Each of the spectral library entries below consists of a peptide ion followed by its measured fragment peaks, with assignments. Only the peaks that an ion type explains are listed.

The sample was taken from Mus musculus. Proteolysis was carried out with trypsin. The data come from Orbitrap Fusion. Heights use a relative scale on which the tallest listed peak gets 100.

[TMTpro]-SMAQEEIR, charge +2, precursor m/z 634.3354
112.09;6 = imm. R-NH3
158.09;26 = y1-NH3
175.12;76 = y1
271.18;22 = y2-NH3
288.20;100 = y2
417.25;19 = y3
546.29;86 = y4
625.83;48 = parent-NH3++
722.38;17 = b4
851.43;9 = b5
963.44;16 = b6-NH3
980.47;16 = b6
Match confidence: 90%

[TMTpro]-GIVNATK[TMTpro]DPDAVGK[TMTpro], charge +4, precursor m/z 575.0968
284.13;21 = internal-PDA
305.22;25 = whole tag
328.12;8 = internal-DPD
362.24;19 = b1
447.33;15 = a2
451.32;13 = y1
475.32;76 = b2
508.34;100 = y2
607.41;21 = y3
649.38;10 = internal-TK[TMTpro]D
678.45;10 = y4
688.43;32 = b4
704.43;18 = b8++
720.42;6 = internal-ATK[TMTpro]D
759.47;7 = b5
810.47;7 = b10++
Match confidence: 99%

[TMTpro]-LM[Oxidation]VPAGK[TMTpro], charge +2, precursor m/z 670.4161
305.22;25 = whole tag
390.30;21 = a1
418.30;56 = b1
451.32;10 = y1
501.34;42 = b2-CH4SO
508.34;22 = y2
565.33;22 = b2
579.38;13 = y3
600.41;41 = b3-CH4SO
638.42;38 = parent-CH4SO++
676.43;100 = y4
775.50;16 = y5
858.54;25 = y6-CH4SO
Match confidence: 99%

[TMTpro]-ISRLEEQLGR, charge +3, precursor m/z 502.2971
112.09;20 = imm. R-NH3
158.09;48 = y1-NH3
175.12;100 = y1
215.11;30 = y2-NH3
232.14;33 = y2
305.22;16 = whole tag
328.20;11 = y3-NH3
345.23;29 = y3
390.30;13 = a1
418.30;32 = b1
473.28;60 = y4
505.33;16 = b2
516.81;50 = b6++
580.84;47 = b7++
584.32;18 = y5-H2O
602.33;63 = y5
644.41;44 = b3-NH3
713.36;14 = y6-H2O
731.37;58 = y6
774.51;12 = b4
844.46;77 = y7
983.53;23 = y8-NH3
1070.56;91 = y9-NH3
Match confidence: 99%

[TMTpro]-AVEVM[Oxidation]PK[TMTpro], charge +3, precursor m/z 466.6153
305.22;28 = whole tag
376.25;39 = b1
451.32;40 = y1
475.32;28 = b2
548.38;43 = y2
576.37;12 = a3
604.36;100 = b3
675.44;8 = a4
703.43;24 = b4
Match confidence: 99%